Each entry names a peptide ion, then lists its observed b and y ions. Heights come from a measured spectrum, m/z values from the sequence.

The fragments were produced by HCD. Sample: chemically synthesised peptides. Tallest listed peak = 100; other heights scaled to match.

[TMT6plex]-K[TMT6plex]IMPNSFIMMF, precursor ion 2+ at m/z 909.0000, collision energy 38
166.086 (3) = y(1)
297.127 (7) = y(2)
521.828 (31) = b(5) 2+
565.344 (100) = b(6) 2+
587.428 (15) = b(1)
638.878 (76) = b(7) 2+
695.420 (24) = b(8) 2+
700.512 (11) = b(2)
760.940 (2) = b(9) 2+
831.553 (18) = b(3)
1042.648 (3) = b(5)
1129.680 (6) = b(6)
1276.749 (6) = b(7)
1389.833 (2) = b(8)

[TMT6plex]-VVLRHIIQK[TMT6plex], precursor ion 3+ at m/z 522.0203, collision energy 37
329.239 (17) = b(1)
349.250 (25) = b(4) 2+
376.276 (100) = y(1)
417.779 (8) = b(5) 2+
428.307 (17) = b(2)
434.284 (8) = y(5) 2+
474.321 (8) = b(6) 2+
504.334 (42) = y(2)
512.335 (8) = y(6) 2+
541.391 (8) = b(3)
568.877 (8) = y(7) 2+
594.893 (8) = b(8) 2+
617.418 (58) = y(3)
618.411 (33) = y(8) 2+
697.492 (8) = b(4)
730.502 (17) = y(4)
867.561 (17) = y(5)

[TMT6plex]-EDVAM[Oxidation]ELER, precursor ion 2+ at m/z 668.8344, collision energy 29
175.119 (73) = y(1)
304.162 (4) = y(2)
359.213 (23) = b(1)
417.246 (44) = y(3)
474.240 (100) = b(2)
546.288 (9) = y(4)
573.308 (27) = b(3)
644.345 (24) = b(4)
764.361 (8) = y(6)
791.381 (14) = b(5)
863.429 (52) = y(7)
920.423 (45) = b(6)
978.456 (19) = y(8)
1033.507 (14) = b(7)
1162.550 (38) = b(8)

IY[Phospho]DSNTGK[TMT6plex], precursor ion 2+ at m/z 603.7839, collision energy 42
357.121 (58) = b(2)
376.276 (42) = y(1)
433.297 (100) = y(2)
472.148 (39) = b(3)
534.345 (63) = y(3)
648.388 (27) = y(4)
735.420 (32) = y(5)
850.447 (26) = y(6)
1093.476 (8) = y(7)

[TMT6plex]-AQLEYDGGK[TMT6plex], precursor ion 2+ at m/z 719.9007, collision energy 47
301.207 (88) = b(1)
376.276 (14) = y(1)
429.266 (100) = b(2)
433.297 (10) = y(2)
490.319 (45) = y(3)
542.350 (22) = b(3)
605.346 (10) = y(4)
671.393 (20) = b(4)
768.409 (7) = y(5)
834.456 (3) = b(5)
897.452 (3) = y(6)
949.483 (6) = b(6)
1006.504 (1) = b(7)
1010.536 (1) = y(7)

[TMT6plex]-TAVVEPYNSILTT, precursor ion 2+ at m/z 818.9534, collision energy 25
221.113 (12) = y(2)
334.197 (8) = y(3)
402.255 (1) = b(2)
501.323 (9) = b(3)
600.392 (23) = b(4)
729.434 (100) = b(5)
826.487 (1) = b(6)
908.472 (5) = y(8)
989.551 (16) = b(7)
1103.593 (9) = b(8)
1190.625 (19) = b(9)
1303.710 (27) = b(10)
1416.794 (11) = b(11)

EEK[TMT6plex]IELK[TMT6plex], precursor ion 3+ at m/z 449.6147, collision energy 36
259.092 (5) = b(2)
376.276 (95) = y(1)
489.360 (100) = y(2)
544.876 (19) = y(5) 2+
609.397 (2) = y(6) 2+
616.350 (48) = b(3)
618.402 (53) = y(3)
729.434 (6) = b(4)
731.486 (10) = y(4)
858.477 (3) = b(5)